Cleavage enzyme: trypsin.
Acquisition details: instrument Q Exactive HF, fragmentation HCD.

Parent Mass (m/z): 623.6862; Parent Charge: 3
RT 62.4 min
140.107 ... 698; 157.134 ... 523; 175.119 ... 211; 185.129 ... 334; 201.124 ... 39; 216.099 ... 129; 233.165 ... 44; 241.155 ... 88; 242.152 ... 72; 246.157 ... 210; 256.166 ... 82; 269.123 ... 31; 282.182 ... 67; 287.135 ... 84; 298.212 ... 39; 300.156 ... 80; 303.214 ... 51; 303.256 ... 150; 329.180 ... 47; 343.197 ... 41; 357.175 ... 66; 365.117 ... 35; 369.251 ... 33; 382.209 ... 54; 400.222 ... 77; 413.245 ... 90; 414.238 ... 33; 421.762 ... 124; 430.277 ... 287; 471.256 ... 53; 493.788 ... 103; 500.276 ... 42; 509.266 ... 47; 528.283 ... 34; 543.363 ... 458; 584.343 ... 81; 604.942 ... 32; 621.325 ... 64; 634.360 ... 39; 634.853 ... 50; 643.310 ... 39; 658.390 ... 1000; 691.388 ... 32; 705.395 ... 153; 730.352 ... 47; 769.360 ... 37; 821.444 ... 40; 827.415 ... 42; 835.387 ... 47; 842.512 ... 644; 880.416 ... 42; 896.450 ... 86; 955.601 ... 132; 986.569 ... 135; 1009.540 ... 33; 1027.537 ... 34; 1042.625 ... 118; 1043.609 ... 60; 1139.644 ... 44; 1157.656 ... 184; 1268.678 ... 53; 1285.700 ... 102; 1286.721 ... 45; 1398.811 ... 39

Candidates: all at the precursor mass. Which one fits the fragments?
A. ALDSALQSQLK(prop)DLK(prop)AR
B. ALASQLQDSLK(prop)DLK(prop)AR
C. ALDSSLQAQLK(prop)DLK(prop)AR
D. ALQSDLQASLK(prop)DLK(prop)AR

B
The counts of b and y ions that match are 11 for A, 19 for B, 11 for C and 13 for D.

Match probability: 0.90
Fragment assignments:
175.119  y1 +R
246.157  y2 +A
430.277  y3 +K(prop)
543.363  y4 +L
658.390  y5 +D
842.512  y6 +K(prop)
421.762  y6^2
955.601  y7 +L
1042.625  y8 +S
1157.656  y9 +D
1285.700  y10 +Q
1398.811  y11 +L
185.129  b2 +AL
256.166  b3 +A
343.197  b4 +S
471.256  b5 +Q
584.343  b6 +L
827.415  b8 +QD
1027.537  b10 +SL
413.245  y3-NH3
1139.644  y9-H2O
1268.678  y10-NH3
634.360  y10-H2O^2
634.853  y10-NH3^2
691.388  y11-NH3^2
896.450  b9-H2O
1009.540  b10-H2O
157.134  a2
201.124  SL internal
216.099  SQ internal
242.152  QL internal
269.123  ASQ-H2O internal
287.135  ASQ internal
298.212  LK(prop) internal
300.156  K(prop)D internal
357.175  LQD internal
369.251  LK(prop)A internal
400.222  LASQ internal
500.276  DSLK(prop) internal